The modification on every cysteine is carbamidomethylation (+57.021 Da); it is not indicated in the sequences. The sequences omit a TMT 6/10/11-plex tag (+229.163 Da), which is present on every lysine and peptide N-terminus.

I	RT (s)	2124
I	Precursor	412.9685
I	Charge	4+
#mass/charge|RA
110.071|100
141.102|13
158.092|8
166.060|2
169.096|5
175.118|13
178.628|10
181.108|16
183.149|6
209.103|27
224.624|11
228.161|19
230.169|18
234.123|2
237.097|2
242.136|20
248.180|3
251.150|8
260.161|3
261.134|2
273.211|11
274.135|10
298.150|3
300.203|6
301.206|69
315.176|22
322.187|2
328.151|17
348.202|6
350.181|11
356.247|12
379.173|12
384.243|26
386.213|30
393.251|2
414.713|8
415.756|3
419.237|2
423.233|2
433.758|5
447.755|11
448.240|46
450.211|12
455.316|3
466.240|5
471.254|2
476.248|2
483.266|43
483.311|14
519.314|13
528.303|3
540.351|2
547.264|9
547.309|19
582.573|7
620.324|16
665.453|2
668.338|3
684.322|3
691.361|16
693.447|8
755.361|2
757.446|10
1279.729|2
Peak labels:
175.118	y1 +R
379.173	y3 +GM(+15.99)
450.211	y4 +A
547.264	y5 +P
274.135	y5^2+
684.322	y6 +H
755.361	y7 +A
301.206	b1 +A
448.240	b2 +M(+15.99)
547.309	b3 +V
757.446	b5 +PL
447.755	b6^2+ +H
158.092	y1-NH3
315.176	y3-CH4SO
386.213	y4-CH4SO
483.266	y5-CH4SO
242.136	y5-CH4SO^2+
620.324	y6-CH4SO
691.361	y7-CH4SO
384.243	b2-CH4SO
483.311	b3-CH4SO
693.447	b5-CH4SO
273.211	a1
519.314	a3
141.102	int. PA-CO
169.096	int. PA
181.108	int. HA-CO
209.103	int. HA
251.150	int. LH
322.187	int. LHA
348.202	int. PLH
419.237	int. PLHA
110.071	imm H
230.169	cleaved tag
Suggested sequence: AM(+15.99)VPLHAHPAGM(+15.99)R (confident, 99%)
Modifications: oxidation on M2 and oxidation on M12
Intensity explained: 80%
Bonds covered: 10 of 12
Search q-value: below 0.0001
Protein's organism: Mus musculus

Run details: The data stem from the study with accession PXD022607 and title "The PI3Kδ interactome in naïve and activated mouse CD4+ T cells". The origin of the sample is Mus musculus. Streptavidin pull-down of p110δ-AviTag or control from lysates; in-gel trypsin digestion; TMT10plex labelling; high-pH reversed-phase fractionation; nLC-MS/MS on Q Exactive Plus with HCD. Digestion enzyme: trypsin. Fragmentation: HCD; instrument: Q Exactive Plus.